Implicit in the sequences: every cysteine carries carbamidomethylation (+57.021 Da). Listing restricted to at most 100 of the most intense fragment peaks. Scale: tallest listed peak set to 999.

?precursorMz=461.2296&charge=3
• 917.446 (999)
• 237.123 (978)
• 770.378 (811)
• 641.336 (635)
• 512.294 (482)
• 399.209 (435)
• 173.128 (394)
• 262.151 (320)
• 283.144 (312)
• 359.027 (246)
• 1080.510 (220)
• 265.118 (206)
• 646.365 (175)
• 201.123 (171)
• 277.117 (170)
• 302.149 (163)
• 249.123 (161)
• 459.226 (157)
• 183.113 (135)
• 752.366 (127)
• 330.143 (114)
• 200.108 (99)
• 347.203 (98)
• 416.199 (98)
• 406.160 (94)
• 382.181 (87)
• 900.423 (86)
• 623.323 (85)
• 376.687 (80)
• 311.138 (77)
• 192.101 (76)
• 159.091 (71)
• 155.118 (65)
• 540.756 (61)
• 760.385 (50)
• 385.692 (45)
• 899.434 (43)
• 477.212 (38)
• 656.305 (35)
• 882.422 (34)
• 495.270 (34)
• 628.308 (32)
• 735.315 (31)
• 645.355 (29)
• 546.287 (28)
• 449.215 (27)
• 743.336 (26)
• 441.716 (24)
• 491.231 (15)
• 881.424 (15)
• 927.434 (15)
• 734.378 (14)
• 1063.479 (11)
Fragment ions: a2 173.128, b2-H2O 183.113, y3^2+ 200.108, b2 201.123, internal-TY-CO 237.123, internal-FE-CO 249.123, y2 262.151, internal-TY 265.118, internal-FE 277.117, internal-YF-CO 283.144, internal-YF 311.138, y6-H2O^2+ 376.687, y3-NH3 382.181, y6^2+ 385.692, y3 399.209, internal-FEE 406.160, y7^2+ 459.226, y4-NH3 495.270, y4 512.294, y8^2+ 540.756, y5-H2O 623.323, y5 641.336, y6-H2O 752.366, y6 770.378, y7-H2O 899.434, y7-NH3 900.423, y7 917.446, y8-NH3 1063.479, y8 1080.510
Possible identities:
* VTTYFEELHSR | 0.99
Mods: none; Error: -0.3 ppm; Intensity explained: 83%; Bonds covered: 8 of 10; Protein match: Apolipoprotein Ea (apoea, A0A1S3M355); Position in protein: 164-174; Protein's organism: Salmo salar; Measured neutral mass: 1380.667 Da; Stretches of unproven order: V1-T2, S10-R11

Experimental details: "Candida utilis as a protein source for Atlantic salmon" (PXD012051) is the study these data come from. Source species: Salmo salar. Experimental condition: material: blood plasma. Digested with trypsin. These spectra were measured on Q Exactive.